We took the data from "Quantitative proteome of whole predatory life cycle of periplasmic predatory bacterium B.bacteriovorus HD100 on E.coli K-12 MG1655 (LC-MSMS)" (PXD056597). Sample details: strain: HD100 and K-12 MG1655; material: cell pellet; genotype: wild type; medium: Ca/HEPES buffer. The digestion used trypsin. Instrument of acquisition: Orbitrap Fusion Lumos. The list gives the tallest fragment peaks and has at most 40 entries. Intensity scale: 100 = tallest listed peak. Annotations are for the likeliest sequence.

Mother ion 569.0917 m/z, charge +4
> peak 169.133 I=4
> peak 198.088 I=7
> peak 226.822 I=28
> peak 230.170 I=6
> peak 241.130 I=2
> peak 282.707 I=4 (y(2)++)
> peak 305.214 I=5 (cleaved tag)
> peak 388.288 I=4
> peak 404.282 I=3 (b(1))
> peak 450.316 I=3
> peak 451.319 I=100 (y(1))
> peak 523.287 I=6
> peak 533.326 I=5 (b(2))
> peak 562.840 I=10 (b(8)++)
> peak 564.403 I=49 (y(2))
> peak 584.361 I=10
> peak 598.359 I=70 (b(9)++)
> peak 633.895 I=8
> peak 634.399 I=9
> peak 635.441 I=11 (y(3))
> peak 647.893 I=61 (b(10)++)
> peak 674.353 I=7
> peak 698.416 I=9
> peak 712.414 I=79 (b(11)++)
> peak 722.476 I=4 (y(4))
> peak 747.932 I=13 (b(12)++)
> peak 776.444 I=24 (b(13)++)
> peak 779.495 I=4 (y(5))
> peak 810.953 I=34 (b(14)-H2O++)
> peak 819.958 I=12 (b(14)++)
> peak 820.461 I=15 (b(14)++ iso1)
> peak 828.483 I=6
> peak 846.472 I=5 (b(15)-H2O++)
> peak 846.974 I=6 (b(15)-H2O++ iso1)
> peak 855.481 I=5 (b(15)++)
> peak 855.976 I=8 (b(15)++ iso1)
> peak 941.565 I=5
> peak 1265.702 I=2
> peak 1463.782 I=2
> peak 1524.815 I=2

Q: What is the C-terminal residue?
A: K (lysine).

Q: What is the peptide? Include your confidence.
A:
1. (+304.21)-VEPARPVAAVEAGSALK(+304.21) (prob. 0.99)

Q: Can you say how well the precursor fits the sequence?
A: The deviation from the calculated m/z of 569.0923 is -1.0 ppm.

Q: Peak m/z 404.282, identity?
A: m/z 404.282 is b(1): the first residue (V), charge 1+.